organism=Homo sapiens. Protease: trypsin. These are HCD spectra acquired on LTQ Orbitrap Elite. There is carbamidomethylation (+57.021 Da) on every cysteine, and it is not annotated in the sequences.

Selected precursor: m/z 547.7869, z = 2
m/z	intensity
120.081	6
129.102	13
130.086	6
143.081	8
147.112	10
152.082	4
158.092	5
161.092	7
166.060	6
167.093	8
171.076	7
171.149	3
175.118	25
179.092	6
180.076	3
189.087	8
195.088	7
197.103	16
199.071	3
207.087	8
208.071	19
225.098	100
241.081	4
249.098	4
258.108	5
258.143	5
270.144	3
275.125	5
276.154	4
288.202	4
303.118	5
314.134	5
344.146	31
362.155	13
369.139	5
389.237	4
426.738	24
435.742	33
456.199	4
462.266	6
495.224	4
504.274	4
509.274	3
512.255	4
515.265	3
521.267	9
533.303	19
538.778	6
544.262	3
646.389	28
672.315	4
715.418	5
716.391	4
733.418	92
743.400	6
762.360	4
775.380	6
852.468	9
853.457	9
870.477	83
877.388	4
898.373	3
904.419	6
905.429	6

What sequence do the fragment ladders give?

The neutral mass is 1093.559 Da for the 2+ precursor at m/z 547.7869.

y series, reading in from the C-terminus, initial value water plus a proton (19.018):
y1 175.118: +156.100 = R
y2 288.202: +113.084 = L/I
y4 462.266: +174.064 = possibly S + S
y5 533.303: +71.037 = A
y6 646.389: +113.086 = L/I
y7 733.418: +87.029 = S
y8 870.477: +137.059 = H
Remainder from the last y ion to MH+: 224.09 = tentatively H + S, order unknown

b ladder as read from the N-terminus, with a proton (1.007) as the base:
b2 225.098: +224.091 = tentatively H + S, order unknown
b3 362.155: +137.057 = H

From these steps alone: [gap 224.091]HSLA[gap 174.064]LR. L stands for leucine or isoleucine, which have the same mass.

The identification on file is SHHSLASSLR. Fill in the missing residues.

224.091 Da is SH, whose residues add up to 224.091.
174.064 Da is SS, whose residues add up to 174.064.
Calculated mass 1093.563 Da; observed 1093.559 Da.

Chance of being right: 0.99
Fragment matches: 158.092: y1-17 | 175.118: y1 | 197.103: a2 | 207.087: b2-18 | 225.098: b2 | 275.125: int(HH) | 288.202: y2 | 344.146: b3-18 | 362.155: b3 | 426.738: y8-18(2+) | 435.742: y8(2+) | 462.266: y4 | 504.274: y9(2+) | 533.303: y5 | 538.778: precursor-18(2+) | 544.262: b5-18 | 646.389: y6 | 716.391: y7-17 | 733.418: y7 | 852.468: y8-18 | 853.457: y8-17 | 870.477: y8